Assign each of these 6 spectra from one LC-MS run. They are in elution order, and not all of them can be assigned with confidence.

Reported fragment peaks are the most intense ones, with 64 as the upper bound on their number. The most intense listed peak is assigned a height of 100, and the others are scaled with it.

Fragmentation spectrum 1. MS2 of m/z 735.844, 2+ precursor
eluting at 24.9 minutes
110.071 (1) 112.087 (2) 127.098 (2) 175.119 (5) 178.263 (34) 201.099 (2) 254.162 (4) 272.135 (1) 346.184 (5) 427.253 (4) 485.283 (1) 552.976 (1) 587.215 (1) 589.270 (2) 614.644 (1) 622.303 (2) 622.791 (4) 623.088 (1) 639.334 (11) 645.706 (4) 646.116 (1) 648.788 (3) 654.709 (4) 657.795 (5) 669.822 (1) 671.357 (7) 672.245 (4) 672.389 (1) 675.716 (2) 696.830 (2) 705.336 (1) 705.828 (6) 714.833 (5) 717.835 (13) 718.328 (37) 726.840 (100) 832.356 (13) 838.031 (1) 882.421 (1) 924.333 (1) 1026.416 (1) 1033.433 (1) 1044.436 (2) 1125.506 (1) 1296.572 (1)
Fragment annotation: y1 +R = 175.119, y3 +GN = 346.184, y6 +GGE = 589.270, y9 +GGE = 832.356, y11 +PN[Deamidated] = 1044.436, b3 +NRR = 427.253, b5 +PN[Deamidated] = 639.334, b8 +GGE = 882.421, b11 +GGE = 1125.506, b13 +GN = 1296.572, b13++ = 648.788, y2-NH3 = 272.135, y13-H2O++ = 669.822, b5-NH3 = 622.303, precursor-H2O++ = 726.840, int RP = 254.162, Imm-R-NH3 = 112.087
Possible peptides:
1. NRRPN[Deamidated]GGEGGEGNR (confidence 75%)

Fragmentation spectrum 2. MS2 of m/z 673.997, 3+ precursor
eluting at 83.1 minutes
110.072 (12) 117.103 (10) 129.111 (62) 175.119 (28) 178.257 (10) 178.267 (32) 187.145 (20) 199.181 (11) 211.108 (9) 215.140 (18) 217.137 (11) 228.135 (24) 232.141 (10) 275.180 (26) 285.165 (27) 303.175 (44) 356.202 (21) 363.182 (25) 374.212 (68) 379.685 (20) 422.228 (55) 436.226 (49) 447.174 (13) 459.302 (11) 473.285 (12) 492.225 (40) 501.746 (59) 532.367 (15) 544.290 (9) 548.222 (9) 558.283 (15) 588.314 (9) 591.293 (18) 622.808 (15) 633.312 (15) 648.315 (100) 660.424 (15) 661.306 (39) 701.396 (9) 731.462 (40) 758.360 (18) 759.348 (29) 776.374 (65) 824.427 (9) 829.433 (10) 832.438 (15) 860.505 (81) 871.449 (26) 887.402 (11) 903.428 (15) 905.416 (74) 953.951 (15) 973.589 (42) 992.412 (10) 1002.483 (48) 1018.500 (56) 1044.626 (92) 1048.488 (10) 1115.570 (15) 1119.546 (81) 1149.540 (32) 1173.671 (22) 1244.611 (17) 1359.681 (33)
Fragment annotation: y1 +R = 175.119, y2 +G = 232.141, y3 +M = 363.182, y4 +E = 492.225, y5 +V = 591.293, y6 +G = 648.315, y7 +Q = 776.374, y8 +E = 905.416, y9 +I = 1018.500, y10 +M = 1149.540, y12 +PI = 1359.681, y16++ = 903.428, y17++ +T = 953.951, b2 +LT = 215.140, b6 = 661.306, b7 +P = 758.360, b7++ = 379.685, b8 +I = 871.449, b8++ = 436.226, b9 +M = 1002.483, b9++ = 501.746, b10 +I = 1115.570, b10++ = 558.283, b11 +E = 1244.611, b11++ = 622.808, y7-NH3 = 759.348, y8-H2O = 887.402, a2 = 187.145, a6 = 633.312, int DGHH = 447.174, Imm-H = 110.072
Possible peptides:
1. LTDGHHPIMIEQGVEMGR (confidence 99%)

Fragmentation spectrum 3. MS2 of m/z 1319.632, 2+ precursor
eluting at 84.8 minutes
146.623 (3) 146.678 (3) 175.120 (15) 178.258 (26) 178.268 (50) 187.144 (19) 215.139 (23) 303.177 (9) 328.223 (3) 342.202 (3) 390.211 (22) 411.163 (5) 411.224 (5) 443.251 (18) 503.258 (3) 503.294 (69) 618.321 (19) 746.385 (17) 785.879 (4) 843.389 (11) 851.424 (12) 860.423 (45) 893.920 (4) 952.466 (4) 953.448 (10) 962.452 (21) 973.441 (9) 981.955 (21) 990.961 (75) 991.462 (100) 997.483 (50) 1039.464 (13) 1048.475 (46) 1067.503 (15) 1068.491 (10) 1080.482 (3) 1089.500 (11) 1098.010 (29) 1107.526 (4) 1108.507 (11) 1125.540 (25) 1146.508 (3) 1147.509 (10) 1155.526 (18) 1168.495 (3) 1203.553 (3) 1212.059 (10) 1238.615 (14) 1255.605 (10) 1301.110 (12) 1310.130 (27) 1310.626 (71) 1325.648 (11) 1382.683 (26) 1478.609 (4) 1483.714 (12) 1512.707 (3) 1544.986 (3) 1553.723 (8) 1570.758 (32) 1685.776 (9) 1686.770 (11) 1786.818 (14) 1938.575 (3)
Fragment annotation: y1 +R = 175.120, y2 +Q = 303.177, y3 +S = 390.211, y4 +L = 503.294, y5 +D = 618.321, y6 +Q = 746.385, y7 +N = 860.423, y8 +H = 997.483, y9 +Q = 1125.540, y10 +L = 1238.615, y11 +S = 1325.648, y12 +G = 1382.683, y13 +T = 1483.714, y14 +S = 1570.758, y14++ = 785.879, y15 +D = 1685.776, y15++ = 843.389, y16 +T = 1786.818, y16++ = 893.920, y17++ +H = 962.452, y18++ +G = 990.961, y19++ +N[Deamidated] = 1048.475, y20++ +V = 1098.010, y21++ +D = 1155.526, y22++ +I = 1212.059, b2 +TL = 215.139, b3 +I = 328.223, b4 +D = 443.251, b8 = 851.424, b9 +T = 952.466, b10 +D = 1067.503, b15 = 1512.707, y9-H2O = 1107.526, y9-NH3 = 1108.507, y14-NH3 = 1553.723, y17-H2O++ = 953.448, y18-H2O++ = 981.955, y19-H2O++ = 1039.464, y20-NH3++ = 1089.500, y21-H2O++ = 1146.508, y22-NH3++ = 1203.553, a2 = 187.144, precursor-H2O++ = 1310.130, precursor-NH3++ = 1310.626, int LID = 342.202, int N[Deamidated]GHT = 411.163, y18++ 13C = 991.462, y15 13C = 1686.770
Possible peptides:
1. TLIDVN[Deamidated]GHTDSTGSLQHNQDLSQR as its M+1 isotope (confidence 90%)

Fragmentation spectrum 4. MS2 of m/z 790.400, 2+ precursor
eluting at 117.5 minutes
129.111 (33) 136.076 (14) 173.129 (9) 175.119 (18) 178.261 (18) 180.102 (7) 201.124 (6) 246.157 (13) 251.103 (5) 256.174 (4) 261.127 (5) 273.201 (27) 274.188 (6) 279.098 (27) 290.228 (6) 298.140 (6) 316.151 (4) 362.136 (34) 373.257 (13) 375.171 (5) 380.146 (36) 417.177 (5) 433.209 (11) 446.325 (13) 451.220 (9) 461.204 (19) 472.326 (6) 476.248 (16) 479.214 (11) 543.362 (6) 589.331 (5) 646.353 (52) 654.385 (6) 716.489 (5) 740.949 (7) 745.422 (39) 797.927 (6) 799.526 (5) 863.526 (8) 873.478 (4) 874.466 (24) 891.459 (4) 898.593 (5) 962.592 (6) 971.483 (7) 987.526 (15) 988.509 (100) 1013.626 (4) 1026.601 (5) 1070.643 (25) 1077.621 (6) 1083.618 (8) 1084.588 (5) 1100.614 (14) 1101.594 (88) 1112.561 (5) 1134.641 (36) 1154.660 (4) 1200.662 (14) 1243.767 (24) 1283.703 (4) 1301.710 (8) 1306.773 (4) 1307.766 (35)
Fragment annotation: y1 +R = 175.119, y2 +A = 246.157, y4 +TE = 476.248, y5 +I = 589.331, y6 +G = 646.353, y7 +V = 745.422, y8 +Q[Deamidated] = 874.466, y9 +N = 988.509, y10 +I = 1101.594, y11 +V = 1200.662, y12 +T = 1301.710, b2 +YD = 279.098, b3 +T = 380.146, b4 +V = 479.214, y9-NH3 = 971.483, y12-H2O = 1283.703, b3-H2O = 362.136, b4-H2O = 461.204, a2 = 251.103, a4 = 451.220, int TV-CO = 173.129, int TV = 201.124, int DTV-H2O = 298.140, int DTV = 316.151, Imm-Y = 136.076
Possible peptides:
1. YDTVINQ[Deamidated]VGITEAR (confidence 80%)
2. YDTVIN[Deamidated]QVGITEAR (confidence 20%)
The doubt is over which residue is modified.

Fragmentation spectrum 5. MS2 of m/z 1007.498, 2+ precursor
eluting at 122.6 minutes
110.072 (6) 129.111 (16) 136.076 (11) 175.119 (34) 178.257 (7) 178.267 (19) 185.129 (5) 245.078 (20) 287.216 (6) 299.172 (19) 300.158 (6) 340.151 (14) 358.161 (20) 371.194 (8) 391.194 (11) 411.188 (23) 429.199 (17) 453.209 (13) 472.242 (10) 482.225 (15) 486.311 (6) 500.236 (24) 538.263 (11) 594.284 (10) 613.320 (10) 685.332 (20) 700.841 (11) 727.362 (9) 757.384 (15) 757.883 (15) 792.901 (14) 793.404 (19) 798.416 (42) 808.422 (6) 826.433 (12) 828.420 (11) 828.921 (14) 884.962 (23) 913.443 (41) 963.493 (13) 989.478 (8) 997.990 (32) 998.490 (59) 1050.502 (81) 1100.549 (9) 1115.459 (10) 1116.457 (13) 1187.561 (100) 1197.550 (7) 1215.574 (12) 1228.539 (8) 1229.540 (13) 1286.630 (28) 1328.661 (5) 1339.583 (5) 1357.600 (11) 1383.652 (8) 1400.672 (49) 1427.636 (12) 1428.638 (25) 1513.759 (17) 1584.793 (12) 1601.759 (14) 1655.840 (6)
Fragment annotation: y1 +R = 175.119, y3 +SE = 391.194, y4 +F = 538.263, y5 +F = 685.332, y6 +I = 798.416, y7 +D = 913.443, y8 +H = 1050.502, y9 +H = 1187.561, y9++ = 594.284, y10 +V = 1286.630, y11 +N = 1400.672, y11++ = 700.841, y12 +L = 1513.759, y12++ = 757.384, y13 +A = 1584.793, y13++ = 792.901, y14 +A = 1655.840, y14++ = 828.420, y15++ +L = 884.962, b2 +ED = 245.078, b3 +L = 358.161, b4 +A = 429.199, b5 +A = 500.236, b6 +L = 613.320, b7 +N = 727.362, b8 +V = 826.433, b9 +H = 963.493, b10 +H = 1100.549, b11 +D = 1215.574, b12 +I = 1328.661, y11-NH3 = 1383.652, b3-H2O = 340.151, b4-H2O = 411.188, b5-H2O = 482.225, b8-H2O = 808.422, a5 = 472.242, precursor-H2O++ = 997.990, precursor-NH3++ = 998.490, int LA = 185.129, int ALN = 299.172, int DLA = 300.158, int DLAA = 371.194, Imm-H = 110.072, y12++ 13C = 757.883, y13++ 13C = 793.404, y14++ 13C = 828.921
Possible peptides:
1. EDLAALNVHHDIFFSER as its M+1 isotope (confidence 99%)

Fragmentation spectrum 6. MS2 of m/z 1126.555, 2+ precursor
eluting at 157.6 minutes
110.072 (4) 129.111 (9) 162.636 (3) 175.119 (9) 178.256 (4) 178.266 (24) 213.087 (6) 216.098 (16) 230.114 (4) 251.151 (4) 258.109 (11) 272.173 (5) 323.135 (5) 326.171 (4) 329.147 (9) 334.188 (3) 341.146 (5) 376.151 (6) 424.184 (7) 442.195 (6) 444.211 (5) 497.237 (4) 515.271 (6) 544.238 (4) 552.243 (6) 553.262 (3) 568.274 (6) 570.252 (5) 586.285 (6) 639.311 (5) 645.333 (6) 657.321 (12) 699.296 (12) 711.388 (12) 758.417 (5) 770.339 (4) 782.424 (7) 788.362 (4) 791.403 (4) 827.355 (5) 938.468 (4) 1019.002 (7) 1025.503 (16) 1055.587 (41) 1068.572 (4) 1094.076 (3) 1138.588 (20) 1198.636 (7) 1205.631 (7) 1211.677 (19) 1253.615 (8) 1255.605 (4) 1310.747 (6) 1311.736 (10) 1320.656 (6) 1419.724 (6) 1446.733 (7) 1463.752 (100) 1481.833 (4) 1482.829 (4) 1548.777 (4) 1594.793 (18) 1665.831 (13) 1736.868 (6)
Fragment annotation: y1 +R = 175.119, y7 = 791.403, y8 +F = 938.468, y9 +S = 1025.503, y10 +I = 1138.588, y11 +D = 1253.615, y13 +PL = 1463.752, y14 +M = 1594.793, y15 +A = 1665.831, y16 +A = 1736.868, b2 +SQ = 216.098, b4 +ID = 444.211, b6 +AA = 586.285, b7 +A = 657.321, b8 +M = 788.362, y13-NH3 = 1446.733, b5-H2O = 497.237, b6-H2O = 568.274, b7-H2O = 639.311, int TQ = 230.114, int DAA = 258.109, int PLD = 326.171, int DAAA = 329.147
Possible peptides:
1. SQIDAAAMPLDISFNTQATTR as its M+1 isotope (confidence 99%)

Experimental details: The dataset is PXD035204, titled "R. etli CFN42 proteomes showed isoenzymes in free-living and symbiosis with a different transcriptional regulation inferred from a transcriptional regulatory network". This one is from Rhizobium etli CFN 42. Cells lysed in urea/CHAPS, reduced, alkylated with IAA, ethanol-precipitated, lysines chemically acetylated, trypsin-digested, SDC removed; nano-LC-MS/MS on Orbitrap, MaxQuant label-free identification. The sample: strain: CFN42; material: free-living cells; setting: free-living culture; time: 6 h growth; medium: minimal medium with ammonium chloride and succinate. Peptides were produced with trypsin as the protease. The spectra come from LTQ, and fragmentation was by HCD.